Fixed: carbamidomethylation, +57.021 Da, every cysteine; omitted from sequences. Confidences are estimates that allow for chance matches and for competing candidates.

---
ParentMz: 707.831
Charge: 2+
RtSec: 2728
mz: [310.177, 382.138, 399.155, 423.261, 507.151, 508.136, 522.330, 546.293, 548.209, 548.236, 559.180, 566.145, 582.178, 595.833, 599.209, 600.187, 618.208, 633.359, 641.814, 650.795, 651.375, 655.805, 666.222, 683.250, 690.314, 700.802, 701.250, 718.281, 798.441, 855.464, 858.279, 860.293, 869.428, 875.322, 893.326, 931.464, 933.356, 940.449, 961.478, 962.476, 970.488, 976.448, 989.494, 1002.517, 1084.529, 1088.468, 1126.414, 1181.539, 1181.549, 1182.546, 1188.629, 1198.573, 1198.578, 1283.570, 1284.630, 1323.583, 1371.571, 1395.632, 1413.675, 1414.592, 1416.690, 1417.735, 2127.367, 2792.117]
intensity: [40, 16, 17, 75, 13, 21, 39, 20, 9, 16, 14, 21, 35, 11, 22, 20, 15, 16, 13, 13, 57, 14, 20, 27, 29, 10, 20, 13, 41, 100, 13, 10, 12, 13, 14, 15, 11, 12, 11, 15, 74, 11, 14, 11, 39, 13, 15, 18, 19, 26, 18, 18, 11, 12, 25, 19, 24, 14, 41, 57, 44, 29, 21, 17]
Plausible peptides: {"ESNNDGFEVIYK": "99%"}
Modifications: none
Calculated mass: 1413.6412 Da
Share of listed intensity explained: 42%
Bond coverage: 9 of 11
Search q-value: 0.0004
Observed mass: 1413.647 Da
Fragment assignments:
855.464 y7
423.261 y3
970.488 y8
651.375 y5
798.441 y6
310.177 y2
1084.529 y9
522.330 y4
1182.546 y10-NH3 13C
599.209 b6-H2O
600.187 b6-NH3
1181.549 y10-NH3
1198.573 y10
633.359 y5-H2O
893.326 b8
875.322 b8-H2O
1088.468 b10-NH3

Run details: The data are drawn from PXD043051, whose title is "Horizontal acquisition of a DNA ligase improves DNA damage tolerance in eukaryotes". Species of origin: Adineta vaga. Proteins were subjected to digestion with trypsin. Note that the instrument was timsTOF Pro.